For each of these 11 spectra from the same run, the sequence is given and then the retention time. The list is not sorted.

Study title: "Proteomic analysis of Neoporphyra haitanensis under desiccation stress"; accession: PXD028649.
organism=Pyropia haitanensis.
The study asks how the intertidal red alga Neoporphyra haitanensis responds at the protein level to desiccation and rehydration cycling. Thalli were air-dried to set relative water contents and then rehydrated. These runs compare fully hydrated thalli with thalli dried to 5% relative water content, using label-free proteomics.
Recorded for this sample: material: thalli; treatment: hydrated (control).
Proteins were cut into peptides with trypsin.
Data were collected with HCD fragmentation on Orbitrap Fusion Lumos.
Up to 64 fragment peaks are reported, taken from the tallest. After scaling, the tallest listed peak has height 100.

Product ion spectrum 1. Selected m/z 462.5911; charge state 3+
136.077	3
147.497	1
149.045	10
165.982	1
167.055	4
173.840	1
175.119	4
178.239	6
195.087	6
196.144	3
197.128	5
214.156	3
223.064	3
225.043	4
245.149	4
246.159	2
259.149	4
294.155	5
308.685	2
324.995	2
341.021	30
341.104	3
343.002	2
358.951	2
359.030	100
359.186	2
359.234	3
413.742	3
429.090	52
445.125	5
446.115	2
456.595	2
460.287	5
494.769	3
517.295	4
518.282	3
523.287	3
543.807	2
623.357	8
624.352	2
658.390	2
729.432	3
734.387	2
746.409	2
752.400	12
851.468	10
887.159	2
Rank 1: QIVGHVEYTLAR
Match probability: 0.99
Other contenders: none
Identified fragments: 752.400 [y6] | 851.468 [y7] | 623.357 [y5] | 460.287 [y4] | 259.149 [b5-18(2+)] | 175.119 [y1] | 517.295 [b5-18] | 518.282 [b5-17] | 523.287 [y9(2+)] | 136.077 [imm Y] | 214.156 [a2] | 494.769 [y8(2+)] | 246.159 [y2] | 456.595 [parent-18(3+)] | 734.387 [y6-18] | 308.685 [b6-18(2+)]
Elution time: 24.9 minutes

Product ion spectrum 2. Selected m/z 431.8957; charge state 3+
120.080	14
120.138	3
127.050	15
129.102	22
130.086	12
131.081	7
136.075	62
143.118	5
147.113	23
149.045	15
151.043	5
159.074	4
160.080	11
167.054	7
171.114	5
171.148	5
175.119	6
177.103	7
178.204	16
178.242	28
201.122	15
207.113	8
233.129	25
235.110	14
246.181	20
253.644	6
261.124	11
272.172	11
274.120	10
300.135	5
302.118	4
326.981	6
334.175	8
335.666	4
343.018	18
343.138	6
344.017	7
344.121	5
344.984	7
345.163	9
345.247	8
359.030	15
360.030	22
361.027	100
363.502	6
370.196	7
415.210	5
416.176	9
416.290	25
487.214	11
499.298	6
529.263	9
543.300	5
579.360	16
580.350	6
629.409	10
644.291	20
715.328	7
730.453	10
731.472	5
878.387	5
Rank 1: DLKGDDAYAVVK
Match probability: 0.99
Other contenders: none
Identified fragments: 136.075 [imm Y] | 416.290 [y4] | 147.113 [y1] | 129.102 [y1-18] | 644.291 [b6] | 246.181 [y2] | 579.360 [y5] | 201.122 [a2] | 130.086 [y1-17] | 416.176 [int(KGDD)] | 529.263 [b5] | 334.175 [int(YAV)] | 345.247 [y3] | 715.328 [b7] | 878.387 [b8]
Elution time: 20.3 minutes

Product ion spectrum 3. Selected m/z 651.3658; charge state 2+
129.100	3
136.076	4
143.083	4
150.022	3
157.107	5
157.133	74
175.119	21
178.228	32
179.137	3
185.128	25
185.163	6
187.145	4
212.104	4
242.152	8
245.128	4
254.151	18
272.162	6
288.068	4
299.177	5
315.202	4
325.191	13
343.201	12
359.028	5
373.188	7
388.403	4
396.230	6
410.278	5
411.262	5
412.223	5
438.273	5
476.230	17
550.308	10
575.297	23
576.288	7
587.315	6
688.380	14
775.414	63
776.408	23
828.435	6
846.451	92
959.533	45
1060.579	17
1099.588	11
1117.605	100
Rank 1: AIGTLASLVWDR
Match probability: 0.99
Other contenders: none
Identified fragments: 1117.605 [y10] | 846.451 [y7] | 157.133 [a2] | 775.414 [y6] | 959.533 [y8] | 185.128 [b2] | 575.297 [y4] | 175.119 [y1] | 254.151 [int(IGT-18)] | 476.230 [y3] | 1060.579 [y9] | 688.380 [y5] | 325.191 [b4-18] | 343.201 [b4] | 1099.588 [y10-18] | 550.308 [y10-18(2+)] | 242.152 [b3] | 272.162 [int(IGT)] | 828.435 [y7-18] | 438.273 [b5-18] | 315.202 [a4]
Elution time: 54.7 minutes

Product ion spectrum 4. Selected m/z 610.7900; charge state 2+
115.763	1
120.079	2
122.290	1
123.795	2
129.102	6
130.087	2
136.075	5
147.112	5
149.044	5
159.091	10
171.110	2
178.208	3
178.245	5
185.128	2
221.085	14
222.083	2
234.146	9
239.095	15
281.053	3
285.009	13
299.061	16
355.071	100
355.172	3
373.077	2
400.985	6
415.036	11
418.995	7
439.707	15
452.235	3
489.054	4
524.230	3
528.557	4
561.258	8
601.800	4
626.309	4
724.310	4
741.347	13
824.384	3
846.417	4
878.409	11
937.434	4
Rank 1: VGWHDAGTYSK
Match probability: 0.99
Other contenders: none
Identified fragments: 439.707 [y8(2+)] | 741.347 [y7] | 878.409 [y8] | 159.091 [imm W] | 234.146 [y2] | 561.258 [y10(2+)] | 129.102 [a2] | 147.112 [y1] | 136.075 [imm Y] | 626.309 [y6] | 724.310 [y7-17] | 824.384 [b8] | 524.230 [y9-17(2+)] | 130.087 [y1-17]
Elution time: 13.3 minutes

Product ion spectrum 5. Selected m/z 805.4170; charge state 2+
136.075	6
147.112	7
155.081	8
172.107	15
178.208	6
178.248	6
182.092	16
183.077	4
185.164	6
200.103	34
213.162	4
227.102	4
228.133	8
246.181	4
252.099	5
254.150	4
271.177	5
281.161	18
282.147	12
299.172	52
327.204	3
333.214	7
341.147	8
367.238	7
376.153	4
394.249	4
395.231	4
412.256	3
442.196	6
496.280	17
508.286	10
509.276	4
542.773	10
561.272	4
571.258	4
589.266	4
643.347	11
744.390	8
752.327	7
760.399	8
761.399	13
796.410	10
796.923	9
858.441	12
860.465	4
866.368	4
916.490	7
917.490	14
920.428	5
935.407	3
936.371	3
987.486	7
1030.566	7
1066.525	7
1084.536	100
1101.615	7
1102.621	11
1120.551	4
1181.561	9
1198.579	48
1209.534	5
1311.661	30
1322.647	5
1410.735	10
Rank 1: QAVINPENTFYSVK
Match probability: 0.99
Other contenders: none
Identified fragments: 1084.536 [y9] | 299.172 [b3] | 1198.579 [y10] | 200.103 [b2] | 1311.661 [y11] | 281.161 [b3-18] | 496.280 [y4] | 182.092 [b2-18] | 172.107 [a2] | 858.441 [y7] | 282.147 [b3-17] | 643.347 [y5] | 796.410 [parent-18(2+)] | 1410.735 [y12] | 542.773 [y9(2+)] | 508.286 [b5-18] | 1181.561 [y10-17] | 744.390 [y6] | 341.147 [int(NPE)] | 228.133 [int(IN)] | 333.214 [y3] | 987.486 [y8] | 752.327 [int(PENTFY)] | 1066.525 [y9-18] | 147.112 [y1] | 136.075 [imm Y] | 185.164 [int(VI-28)] | 442.196 [int(PENT)] | 271.177 [a3] | 589.266 [int(PENTF)] | 395.231 [b4-17] | 509.276 [b5-17] | 394.249 [b4-18] | 183.077 [b2-17] | 246.181 [y2] | 227.102 [int(PE)] | 213.162 [int(VI)] | 327.204 [int(VIN)] | 412.256 [b4]
Elution time: 39.0 minutes

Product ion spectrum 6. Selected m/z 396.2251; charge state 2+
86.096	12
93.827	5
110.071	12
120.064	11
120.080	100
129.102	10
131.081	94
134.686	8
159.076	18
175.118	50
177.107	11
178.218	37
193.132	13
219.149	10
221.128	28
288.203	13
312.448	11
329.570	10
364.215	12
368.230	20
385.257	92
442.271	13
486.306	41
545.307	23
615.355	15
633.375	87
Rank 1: SAFTPLR
Match probability: 0.98
Other contenders: none
Identified fragments: 120.080 [imm F] | 131.081 [a2] | 385.257 [y3] | 633.375 [y5] | 175.118 [y1] | 486.306 [y4] | 368.230 [y3-17] | 159.076 [b2] | 615.355 [y5-18] | 288.203 [y2] | 86.096 [imm L/I]
Elution time: 22.1 minutes

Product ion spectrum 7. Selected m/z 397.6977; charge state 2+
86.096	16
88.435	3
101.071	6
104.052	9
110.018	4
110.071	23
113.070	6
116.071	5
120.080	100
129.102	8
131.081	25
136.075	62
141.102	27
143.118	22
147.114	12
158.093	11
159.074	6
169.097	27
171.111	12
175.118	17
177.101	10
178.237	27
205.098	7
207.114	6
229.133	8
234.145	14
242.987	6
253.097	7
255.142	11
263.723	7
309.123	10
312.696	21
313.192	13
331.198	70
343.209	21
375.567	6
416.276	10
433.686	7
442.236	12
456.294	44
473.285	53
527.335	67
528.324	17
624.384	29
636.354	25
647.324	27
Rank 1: FGMQPSK
Match probability: 0.95
Other contenders: none
Identified fragments: 120.080 [imm F] | 331.198 [y3] | 647.324 [y6] | 234.145 [y2] | 313.192 [y3-18] | 442.236 [y4-17] | 147.114 [y1] | 177.101 [a2] | 104.052 [imm M] | 129.102 [y1-18] | 205.098 [b2] | 101.071 [imm Q]
Elution time: 12.3 minutes

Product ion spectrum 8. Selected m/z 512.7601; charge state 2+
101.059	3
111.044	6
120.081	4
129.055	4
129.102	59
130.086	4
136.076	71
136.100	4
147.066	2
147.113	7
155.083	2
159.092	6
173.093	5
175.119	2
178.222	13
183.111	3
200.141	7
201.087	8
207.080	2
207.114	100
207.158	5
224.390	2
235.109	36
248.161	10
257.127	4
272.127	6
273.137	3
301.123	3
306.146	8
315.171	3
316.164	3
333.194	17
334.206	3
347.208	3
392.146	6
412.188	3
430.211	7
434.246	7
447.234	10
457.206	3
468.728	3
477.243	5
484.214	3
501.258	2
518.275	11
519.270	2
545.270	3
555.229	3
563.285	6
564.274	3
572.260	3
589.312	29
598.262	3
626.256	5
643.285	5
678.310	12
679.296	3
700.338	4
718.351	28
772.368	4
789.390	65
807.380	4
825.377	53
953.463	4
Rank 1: AKFDEWTK
Match probability: 0.99
Other contenders: none
Identified fragments: 129.102 [y1-18] | 825.377 [y6] | 678.310 [y5] | 248.161 [y2] | 147.113 [y1] | 200.141 [b2] | 434.246 [y3] | 392.146 [int(FDE)] | 563.285 [y4] | 159.092 [imm W] | 477.243 [y7(2+)] | 953.463 [y7] | 130.086 [y1-17] | 807.380 [y6-18] | 120.081 [imm F] | 347.208 [b3] | 273.137 [y4-18(2+)] | 545.270 [y4-18] | 468.728 [y7-17(2+)] | 183.111 [b2-17]
Elution time: 17.8 minutes

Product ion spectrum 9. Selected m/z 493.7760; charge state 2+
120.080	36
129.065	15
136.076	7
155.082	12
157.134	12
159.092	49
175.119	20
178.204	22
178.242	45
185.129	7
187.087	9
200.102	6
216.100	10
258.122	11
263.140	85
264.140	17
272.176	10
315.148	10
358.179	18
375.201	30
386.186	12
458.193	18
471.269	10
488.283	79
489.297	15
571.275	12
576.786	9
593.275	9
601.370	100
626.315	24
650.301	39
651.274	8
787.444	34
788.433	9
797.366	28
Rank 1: AGAWLLAER
Match probability: 0.99
Other contenders: none
Identified fragments: 601.370 [y5] | 488.283 [y4] | 159.092 [imm W] | 787.444 [y6] | 375.201 [y3] | 175.119 [y1] | 358.179 [y3-17] | 129.065 [b2] | 157.134 [int(LA-28)] | 386.186 [b4] | 258.122 [int(AW)] | 315.148 [int(GAW)] | 185.129 [int(LA)] | 200.102 [b3]
Elution time: 39.3 minutes

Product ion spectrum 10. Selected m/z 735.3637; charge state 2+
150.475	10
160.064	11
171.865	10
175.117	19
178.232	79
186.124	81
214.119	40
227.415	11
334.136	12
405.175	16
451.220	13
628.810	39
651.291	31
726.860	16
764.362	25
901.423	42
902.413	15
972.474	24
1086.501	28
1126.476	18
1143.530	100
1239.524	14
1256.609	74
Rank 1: NVLGNAHLMESER
Match probability: 0.99
Other contenders: none
Identified fragments: 1143.530 [y10] | 186.124 [a2] | 1256.609 [y11] | 901.423 [y7] | 214.119 [b2] | 628.810 [y11(2+)] | 1086.501 [y9] | 764.362 [y6] | 972.474 [y8] | 175.117 [y1] | 726.860 [parent-17(2+)] | 451.220 [y7(2+)]
Elution time: 24.0 minutes

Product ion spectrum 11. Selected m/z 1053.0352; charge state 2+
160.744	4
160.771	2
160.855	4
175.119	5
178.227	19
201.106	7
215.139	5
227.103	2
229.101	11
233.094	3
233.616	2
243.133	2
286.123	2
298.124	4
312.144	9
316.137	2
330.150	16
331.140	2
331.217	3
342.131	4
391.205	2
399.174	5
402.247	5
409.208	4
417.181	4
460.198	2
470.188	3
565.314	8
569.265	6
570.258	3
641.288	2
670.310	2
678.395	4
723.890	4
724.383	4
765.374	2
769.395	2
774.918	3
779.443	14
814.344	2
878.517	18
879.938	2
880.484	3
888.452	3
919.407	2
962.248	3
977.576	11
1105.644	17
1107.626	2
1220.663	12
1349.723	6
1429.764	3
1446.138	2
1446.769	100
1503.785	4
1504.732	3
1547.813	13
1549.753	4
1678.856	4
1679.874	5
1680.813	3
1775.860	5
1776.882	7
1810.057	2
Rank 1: ELSPMTPEDQVVTLYAGVR
Match probability: 0.99
Other contenders: none
Identified fragments: 1446.769 [y13] | 878.517 [y8] | 1105.644 [y10] | 330.150 [int(PMT)] | 779.443 [y7] | 1547.813 [y14] | 1220.663 [y11] | 229.101 [int(PM)] | 977.576 [y9] | 565.314 [y5] | 201.106 [int(PM-28)] | 1349.723 [y12] | 1679.874 [y15 iso1] | 175.119 [y1] | 215.139 [a2] | 402.247 [y4] | 409.208 [b4-18] | 678.395 [y6] | 1678.856 [y15] | 723.890 [y13(2+)] | 342.131 [int(PED)] | 417.181 [int(SPMT)] | 470.188 [int(PEDQ)] | 888.452 [y16(2+)] | 879.938 [y16-17(2+)] | 641.288 [b6-18] | 227.103 [int(PE)] | 243.133 [b2]
Elution time: 52.5 minutes